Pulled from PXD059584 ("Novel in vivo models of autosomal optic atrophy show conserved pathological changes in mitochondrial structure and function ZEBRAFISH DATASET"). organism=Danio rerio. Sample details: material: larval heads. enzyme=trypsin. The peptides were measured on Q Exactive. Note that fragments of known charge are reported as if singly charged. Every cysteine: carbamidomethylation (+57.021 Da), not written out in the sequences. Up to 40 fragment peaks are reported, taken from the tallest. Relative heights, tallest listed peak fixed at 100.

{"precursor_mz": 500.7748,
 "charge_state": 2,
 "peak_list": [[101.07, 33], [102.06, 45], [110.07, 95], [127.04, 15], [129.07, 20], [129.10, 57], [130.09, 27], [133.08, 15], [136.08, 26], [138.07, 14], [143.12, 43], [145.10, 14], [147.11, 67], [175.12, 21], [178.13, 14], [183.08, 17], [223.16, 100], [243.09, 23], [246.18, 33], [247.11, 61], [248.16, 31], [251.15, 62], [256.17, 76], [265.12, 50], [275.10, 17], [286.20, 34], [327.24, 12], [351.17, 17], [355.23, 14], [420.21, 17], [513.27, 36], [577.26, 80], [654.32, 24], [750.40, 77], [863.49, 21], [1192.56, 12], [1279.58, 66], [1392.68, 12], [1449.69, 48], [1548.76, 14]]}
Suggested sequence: HISTSGAVTK
Est. probability: 99%
PTMs: none
Chemical formula: C42H73N13O15
Monoisotopic mass: 999.5349 Da
Cleavages seen: 5 of 9
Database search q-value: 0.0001
Protein's organism: Danio rerio
Order taken from the database: S3-A7
Fragment assignments:
a2	223.16
immonium H	110.07
y8	750.40
y1	147.11
b2	251.15
y1-H2O	129.10
y2	248.16
y1-NH3	130.09
b7	654.32
y9	863.49